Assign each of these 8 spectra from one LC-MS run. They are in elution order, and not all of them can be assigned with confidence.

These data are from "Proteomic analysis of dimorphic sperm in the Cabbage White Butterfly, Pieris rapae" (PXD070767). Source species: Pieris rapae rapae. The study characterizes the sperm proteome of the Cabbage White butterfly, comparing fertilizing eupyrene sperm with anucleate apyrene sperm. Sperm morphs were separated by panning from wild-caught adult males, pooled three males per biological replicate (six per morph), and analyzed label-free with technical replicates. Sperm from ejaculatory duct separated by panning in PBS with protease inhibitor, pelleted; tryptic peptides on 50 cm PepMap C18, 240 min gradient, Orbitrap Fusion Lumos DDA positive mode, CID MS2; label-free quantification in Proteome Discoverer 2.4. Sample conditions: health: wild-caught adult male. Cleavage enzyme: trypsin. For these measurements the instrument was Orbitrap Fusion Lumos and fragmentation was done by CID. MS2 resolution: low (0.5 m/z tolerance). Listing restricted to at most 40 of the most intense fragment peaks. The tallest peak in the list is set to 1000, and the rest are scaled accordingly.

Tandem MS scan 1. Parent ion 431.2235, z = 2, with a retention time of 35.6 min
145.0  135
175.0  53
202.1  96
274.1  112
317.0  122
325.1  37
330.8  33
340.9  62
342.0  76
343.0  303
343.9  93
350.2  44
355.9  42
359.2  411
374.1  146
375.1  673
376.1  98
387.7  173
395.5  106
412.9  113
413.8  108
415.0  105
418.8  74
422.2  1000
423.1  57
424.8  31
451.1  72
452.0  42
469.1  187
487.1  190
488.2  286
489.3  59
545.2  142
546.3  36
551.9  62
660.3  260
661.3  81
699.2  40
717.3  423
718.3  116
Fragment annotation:
175.0 → y1 +R
274.1 → y2 +V
375.1 → y3 +T
488.2 → y4 +L
545.2 → y5 +G
660.3 → y6 +N[Deamidated]
330.8 → y6^2+
717.3 → y7 +G
359.2 → y7^2+
387.7 → y8^2+ +G
145.0 → b2 +SG
202.1 → b3 +G
317.0 → b4 +N[Deamidated]
374.1 → b5 +G
487.1 → b6 +L
469.1 → b6-H2O
422.2 → precursor-H2O^2+
376.1 → y3 13C
489.3 → y4 13C
546.3 → y5 13C
661.3 → y6 13C
718.3 → y7 13C
Likeliest peptide: SGGN[Deamidated]GLTVR, 99%
Modified residues: deamidation on N4
Matched intensity: 77%
Precursor neutral mass: 860.432 Da
Residues the ladder does not order: none

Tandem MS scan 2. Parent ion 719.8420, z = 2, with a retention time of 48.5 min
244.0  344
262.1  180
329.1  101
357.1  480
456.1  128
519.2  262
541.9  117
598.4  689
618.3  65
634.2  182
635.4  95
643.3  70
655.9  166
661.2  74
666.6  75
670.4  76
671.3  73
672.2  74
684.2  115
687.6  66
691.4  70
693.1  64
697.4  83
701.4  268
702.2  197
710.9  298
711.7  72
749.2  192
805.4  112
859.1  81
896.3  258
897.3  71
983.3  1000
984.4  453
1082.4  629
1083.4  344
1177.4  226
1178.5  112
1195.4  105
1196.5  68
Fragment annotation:
262.1 → y2 +SR
519.2 → y4 +KE
634.2 → y5 +D
749.2 → y6 +D
896.3 → y7 +F
983.3 → y8 +S
1082.4 → y9 +V
541.9 → y9^2+
1195.4 → y10 +I
598.4 → y10^2+
655.9 → y11^2+ +D
244.0 → b2 +[Carbamidomethyl]-AD
357.1 → b3 +I
456.1 → b4 +V
805.4 → b7 +SFD
1177.4 → b10 +DKE
672.2 → b6-H2O
329.1 → a3
710.9 → precursor-H2O^2+
635.4 → y5 13C
897.3 → y7 13C
984.4 → y8 13C
1083.4 → y9 13C
1196.5 → y10 13C
Likeliest peptide: [Carbamidomethyl]-ADIVSFDDKESR, 75%
Precursor neutral mass: 1437.669 Da

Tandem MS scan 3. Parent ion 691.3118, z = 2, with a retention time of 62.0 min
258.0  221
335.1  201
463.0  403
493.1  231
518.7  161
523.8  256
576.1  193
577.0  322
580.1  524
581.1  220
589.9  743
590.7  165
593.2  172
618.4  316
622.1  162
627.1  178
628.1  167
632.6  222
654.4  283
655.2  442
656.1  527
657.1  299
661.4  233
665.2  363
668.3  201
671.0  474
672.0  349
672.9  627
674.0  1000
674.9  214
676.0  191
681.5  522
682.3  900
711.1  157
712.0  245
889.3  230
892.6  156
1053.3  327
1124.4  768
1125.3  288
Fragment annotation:
335.1 → y2 +C[Carbamidomethyl]R
463.0 → y3 +Q
576.1 → y4 +L
589.9 → y9^2+
681.5 → precursor-H2O^2+
Likeliest peptide: MAWSAEELQC[Carbamidomethyl]R as its M+1 isotope, 90%
Modified residues: carbamidomethylation on C10
Matched intensity: 15%
Precursor neutral mass: 1380.609 Da (M+1 peak)
Residues the ladder does not order: M1-A2, W3-E7, C10-R11

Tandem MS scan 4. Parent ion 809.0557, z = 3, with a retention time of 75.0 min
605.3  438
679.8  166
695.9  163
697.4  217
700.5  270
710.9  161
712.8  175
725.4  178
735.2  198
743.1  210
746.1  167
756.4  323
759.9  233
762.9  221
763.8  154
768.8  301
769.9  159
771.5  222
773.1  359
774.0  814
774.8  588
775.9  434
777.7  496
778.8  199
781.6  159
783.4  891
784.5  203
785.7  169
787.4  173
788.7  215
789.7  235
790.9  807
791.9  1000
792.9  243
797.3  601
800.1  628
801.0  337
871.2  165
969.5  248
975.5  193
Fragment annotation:
756.4 → y6
871.2 → y7 +D
777.7 → b15^2+
Likeliest peptide: TVGNPYGNVQQGPQIDTEMFTK as its M+1 isotope, 55%
Precursor neutral mass: 2424.145 Da (M+1 peak)

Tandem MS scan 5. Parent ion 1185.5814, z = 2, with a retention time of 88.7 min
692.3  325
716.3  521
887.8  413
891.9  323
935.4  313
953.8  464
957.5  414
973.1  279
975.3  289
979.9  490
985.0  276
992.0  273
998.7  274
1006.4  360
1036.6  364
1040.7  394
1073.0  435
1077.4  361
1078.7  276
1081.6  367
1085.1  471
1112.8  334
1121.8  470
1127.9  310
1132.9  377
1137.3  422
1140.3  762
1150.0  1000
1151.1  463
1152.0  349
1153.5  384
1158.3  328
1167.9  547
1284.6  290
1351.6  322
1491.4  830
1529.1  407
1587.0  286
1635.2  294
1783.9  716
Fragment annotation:
692.3 → y6
891.9 → y17^2+
935.4 → y18^2+ +S
985.0 → y19^2+ +V
716.3 → b7-H2O
957.5 → b10-H2O
975.3 → y9 or b10
Likeliest peptide: LMGVVSFGSPTC[Carbamidomethyl]GTPDAPTVFTK as its M+1 isotope, 75%
Precursor neutral mass: 2369.148 Da (M+1 peak)

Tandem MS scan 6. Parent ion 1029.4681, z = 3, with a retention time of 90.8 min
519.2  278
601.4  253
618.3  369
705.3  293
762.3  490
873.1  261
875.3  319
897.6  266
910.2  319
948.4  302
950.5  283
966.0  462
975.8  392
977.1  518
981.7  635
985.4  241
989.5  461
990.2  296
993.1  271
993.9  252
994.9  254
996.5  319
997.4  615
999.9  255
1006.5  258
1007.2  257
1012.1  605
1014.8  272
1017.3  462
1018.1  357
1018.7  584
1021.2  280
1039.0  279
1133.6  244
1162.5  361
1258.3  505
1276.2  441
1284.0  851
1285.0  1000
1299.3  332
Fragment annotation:
519.2 → y7
618.3 → y8 +V
705.3 → y9 +S
762.3 → y10 +G
875.3 → y11 +L
975.8 → b17^2+
1162.5 → b20^2+ +TC[Carbamidomethyl]L
1284.0 → b23^2+ +GSV
601.4 → y8-NH3
Likeliest peptide: RPAGDC[Carbamidomethyl]DPYLVC[Carbamidomethyl]GLLM[Oxidation]DTC[Carbamidomethyl]LGSVGSGGGGK as its M+1 isotope, 60%
Precursor neutral mass: 3085.382 Da (M+1 peak)

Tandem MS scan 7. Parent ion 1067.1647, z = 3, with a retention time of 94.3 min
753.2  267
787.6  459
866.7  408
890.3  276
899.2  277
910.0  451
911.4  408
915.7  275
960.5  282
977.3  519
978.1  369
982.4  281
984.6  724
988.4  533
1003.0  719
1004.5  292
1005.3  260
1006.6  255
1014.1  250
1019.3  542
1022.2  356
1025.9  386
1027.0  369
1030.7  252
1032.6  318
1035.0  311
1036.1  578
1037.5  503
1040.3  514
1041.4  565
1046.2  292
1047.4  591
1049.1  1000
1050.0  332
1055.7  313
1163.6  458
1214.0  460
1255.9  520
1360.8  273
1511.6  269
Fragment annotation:
890.3 → y11
1163.6 → y13 +C[Carbamidomethyl]L
1214.0 → y24^2+
982.4 → y29^3+
1032.6 → b9
910.0 → b16^2+
1004.5 → a9
Likeliest peptide: RPAGDC[Carbamidomethyl]DPYLVC[Carbamidomethyl]GLLMDTC[Carbamidomethyl]LGSVGSGGGGKK as its M+2 isotope, 90%
Modified residues: carbamidomethylation on C6, carbamidomethylation on C12 and carbamidomethylation on C19
Matched intensity: 15%
Precursor neutral mass: 3198.472 Da (M+2 peak)
Residues the ladder does not order: R1-P2, A3-D7, P8-Y9, L10-M16, D17-T18, C19-L20, G21-K31

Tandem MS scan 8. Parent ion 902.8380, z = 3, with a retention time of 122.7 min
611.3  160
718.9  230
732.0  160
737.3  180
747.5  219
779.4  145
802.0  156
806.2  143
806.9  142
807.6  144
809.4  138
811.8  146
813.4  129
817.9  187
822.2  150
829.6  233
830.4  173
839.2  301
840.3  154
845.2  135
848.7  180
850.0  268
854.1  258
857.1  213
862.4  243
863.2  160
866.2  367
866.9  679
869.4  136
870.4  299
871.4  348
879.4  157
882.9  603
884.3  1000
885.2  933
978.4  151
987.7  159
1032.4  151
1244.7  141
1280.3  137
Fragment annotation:
809.4 → b7
718.9 → b13^2+
817.9 → b15^2+ +VV
1244.7 → b23^2+
1280.3 → b24^2+ +A
813.4 → y8-NH3
Likeliest peptide: IVPRDDLDEAAQLVVQLSEIVALAK as its M+1 isotope, 55%
Precursor neutral mass: 2705.492 Da (M+1 peak)